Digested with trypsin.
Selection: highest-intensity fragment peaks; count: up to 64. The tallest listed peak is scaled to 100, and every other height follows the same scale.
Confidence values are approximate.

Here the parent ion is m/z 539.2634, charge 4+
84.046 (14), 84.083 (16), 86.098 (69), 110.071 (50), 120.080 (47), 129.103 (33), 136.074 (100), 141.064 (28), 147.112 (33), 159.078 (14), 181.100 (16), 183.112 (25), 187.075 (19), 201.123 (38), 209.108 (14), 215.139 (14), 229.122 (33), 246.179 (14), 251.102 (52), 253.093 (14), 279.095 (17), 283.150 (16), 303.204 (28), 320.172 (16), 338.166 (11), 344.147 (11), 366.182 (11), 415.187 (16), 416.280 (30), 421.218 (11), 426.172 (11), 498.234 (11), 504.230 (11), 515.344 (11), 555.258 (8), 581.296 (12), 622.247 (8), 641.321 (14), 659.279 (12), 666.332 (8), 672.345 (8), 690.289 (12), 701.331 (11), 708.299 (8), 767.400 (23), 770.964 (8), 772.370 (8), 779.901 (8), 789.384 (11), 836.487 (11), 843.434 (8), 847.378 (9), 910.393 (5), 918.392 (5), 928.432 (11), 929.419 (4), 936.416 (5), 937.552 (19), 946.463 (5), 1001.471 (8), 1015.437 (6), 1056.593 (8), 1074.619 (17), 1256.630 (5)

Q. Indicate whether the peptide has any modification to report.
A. No.

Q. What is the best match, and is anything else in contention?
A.
- ADIDYNTSEAHTTYGVIGVK | 99%

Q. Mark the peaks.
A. 136.074: Y immonium, 86.098: L/I immonium, 251.102: internal DY-CO, 110.071: H immonium, 201.123: internal DI-CO, 129.103: y1-H2O, 147.112: y1, 229.122: internal DI, 416.280: y4, 303.204: y3, 937.552: y9, 187.075: b2, 279.095: internal DY, 1074.619: y10, 84.083: K-NH3 immonium, 415.187: b4, 246.179: y2, 159.078: a2, 84.046: E-H2O immonium, 209.108: internal AH, 344.147: internal DID, 515.344: y5, 836.487: y8, 672.345: y13-H2O++, 779.901: y15-H2O++, 1056.593: y10-H2O, 1256.630: y12-H2O

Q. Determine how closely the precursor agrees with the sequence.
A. A theoretical m/z of 539.2642 puts the error at -1.5 ppm.

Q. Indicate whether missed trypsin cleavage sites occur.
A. No missed cleavages.

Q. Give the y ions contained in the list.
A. y1, y2, y3, y4, y5, y8, y9 and y10.

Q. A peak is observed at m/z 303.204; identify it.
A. The ion observed at m/z 303.204 is y3. It represents the last 3 residues (GVK), charge 1+.